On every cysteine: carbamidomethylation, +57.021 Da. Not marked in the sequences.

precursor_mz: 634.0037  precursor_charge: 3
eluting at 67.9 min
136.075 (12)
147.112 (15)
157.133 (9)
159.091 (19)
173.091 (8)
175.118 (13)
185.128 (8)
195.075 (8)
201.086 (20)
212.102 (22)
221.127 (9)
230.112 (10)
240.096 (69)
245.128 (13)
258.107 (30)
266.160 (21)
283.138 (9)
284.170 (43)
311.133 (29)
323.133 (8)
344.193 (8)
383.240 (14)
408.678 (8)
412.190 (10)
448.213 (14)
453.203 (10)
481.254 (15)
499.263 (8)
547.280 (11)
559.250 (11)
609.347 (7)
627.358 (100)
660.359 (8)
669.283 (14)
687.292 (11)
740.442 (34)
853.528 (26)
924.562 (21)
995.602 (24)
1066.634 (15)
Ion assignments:
- 147.112: y(1) +K
- 284.170: y(2) +H
- 383.240: y(3) +V
- 627.358: y(5) +PF
- 740.442: y(6) +L
- 853.528: y(7) +L
- 924.562: y(8) +A
- 995.602: y(9) +A
- 1066.634: y(10) +A
- 258.107: b(2) +EQ
- 687.292: b(7)
- 266.160: y(2)-H2O
- 240.096: b(2)-H2O
- 311.133: b(3)-H2O
- 669.283: b(7)-H2O
- 230.112: a(2)
- 157.133: internal AL-CO
- 173.091: internal AT
- 185.128: internal AL
- 201.086: internal AE
- 245.128: internal PF
- 344.193: internal PFV
- 481.254: internal PFVH
First choice: EQAEGATFAAALLPFVHK (very high, 99%)
Modifications: none; Chemical formula: C88H134N22O25; Mass error: +0.1 ppm; Matched intensity: 75%; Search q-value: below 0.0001; Source protein: Uncharacterized protein (PTTT1_LOCUS39335, A0A8J9X6U3); Taxon: Phaeodactylum tricornutum; Observed mass: 1898.989 Da; Stretches of unproven order: E1-Q2, A3-T7, P14-F15

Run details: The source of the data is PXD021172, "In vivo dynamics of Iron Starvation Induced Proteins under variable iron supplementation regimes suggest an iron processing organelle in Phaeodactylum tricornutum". The biological source of the sample is Phaeodactylum tricornutum. Conditions of this sample: material: cells. The peptides result from digestion with trypsin. MS instrument: Q Exactive Plus.